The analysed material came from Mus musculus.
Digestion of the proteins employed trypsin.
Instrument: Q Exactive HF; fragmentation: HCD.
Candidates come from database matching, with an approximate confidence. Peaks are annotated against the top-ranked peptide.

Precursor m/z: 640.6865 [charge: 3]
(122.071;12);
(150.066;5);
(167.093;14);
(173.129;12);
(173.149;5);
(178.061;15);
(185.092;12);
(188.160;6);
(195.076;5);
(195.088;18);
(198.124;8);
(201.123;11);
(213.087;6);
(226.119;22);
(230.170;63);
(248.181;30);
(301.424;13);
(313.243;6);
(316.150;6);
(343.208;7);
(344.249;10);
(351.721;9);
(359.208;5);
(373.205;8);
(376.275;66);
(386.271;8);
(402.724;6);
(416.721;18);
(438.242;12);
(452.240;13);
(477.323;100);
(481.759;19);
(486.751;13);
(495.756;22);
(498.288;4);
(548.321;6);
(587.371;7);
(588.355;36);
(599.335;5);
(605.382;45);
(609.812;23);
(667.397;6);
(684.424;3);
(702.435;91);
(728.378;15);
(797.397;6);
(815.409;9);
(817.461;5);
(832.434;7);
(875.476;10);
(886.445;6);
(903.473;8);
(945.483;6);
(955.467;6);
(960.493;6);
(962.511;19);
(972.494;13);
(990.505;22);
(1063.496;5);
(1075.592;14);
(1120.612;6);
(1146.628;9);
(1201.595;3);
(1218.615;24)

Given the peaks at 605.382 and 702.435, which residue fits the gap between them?
Spacing 97.053 -> proline (P), residue mass 97.053.

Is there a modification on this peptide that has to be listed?
Modified: yes (a TMT 6/10/11-plex tag on the N-terminus and a TMT 6/10/11-plex tag on K13).

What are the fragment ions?
376.275 y1 | 477.323 y2 | 605.382 y3 | 702.435 y4 | 351.721 y4++ | 817.461 y5 | 386.271 b1 | 373.205 b4++ | 832.434 b5 | 416.721 b5++ | 903.473 b6 | 452.240 b6++ | 990.505 b7 | 495.756 b7++ | 1218.615 b9 | 609.812 b9++ | 587.371 y3-H2O | 684.424 y4-H2O | 343.208 y4-NH3++ | 498.288 b2-NH3 | 599.335 b3-NH3 | 728.378 b4-NH3 | 815.409 b5-NH3 | 886.445 b6-NH3 | 972.494 b7-H2O | 486.751 b7-H2O++ | 1201.595 b9-NH3 | 875.476 a6 | 962.511 a7 | 173.129 internal SL-CO | 185.092 internal DP-CO | 198.124 internal PQ-CO | 201.123 internal SL | 213.087 internal DP | 226.119 internal PQ | 316.150 internal SLD | 230.170 tag ion

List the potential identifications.
(tmt)-RETESASLDPQTK(tmt)
How sure: secure

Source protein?
Nidogen-2 (Nid2, O88322), residues 382 to 394; it is shared, with other genes numbering 1.

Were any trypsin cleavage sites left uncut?
1, located after R1.

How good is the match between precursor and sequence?
The m/z should be 640.6861 in theory, so the error is +0.6 ppm.